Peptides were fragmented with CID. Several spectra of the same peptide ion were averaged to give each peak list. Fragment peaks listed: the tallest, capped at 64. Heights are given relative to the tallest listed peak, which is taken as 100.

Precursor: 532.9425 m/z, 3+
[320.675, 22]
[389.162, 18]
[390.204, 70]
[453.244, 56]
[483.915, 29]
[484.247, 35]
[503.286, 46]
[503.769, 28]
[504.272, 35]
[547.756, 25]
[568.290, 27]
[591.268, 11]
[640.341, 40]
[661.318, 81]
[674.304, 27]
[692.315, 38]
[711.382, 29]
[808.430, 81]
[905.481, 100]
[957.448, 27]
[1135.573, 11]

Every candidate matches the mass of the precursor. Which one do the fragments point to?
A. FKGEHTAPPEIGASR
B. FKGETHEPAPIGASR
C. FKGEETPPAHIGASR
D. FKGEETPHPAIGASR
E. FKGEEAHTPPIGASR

C fits best.

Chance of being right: 0.99
What each peak is: y6(2+) = 320.675, y4 = 390.204, y9(2+) = 453.244, y14(3+) = 483.915, y14(3+) isotope = 484.247, y5 = 503.286, y10(2+) = 503.769, b10(2+) = 547.756, y11(2+) = 568.290, b5 = 591.268, y6 = 640.341, y13(2+) = 661.318, b6-18 = 674.304, b6 = 692.315, y7 = 711.382, y8 = 808.430, y9 = 905.481, b9 = 957.448, y11 = 1135.573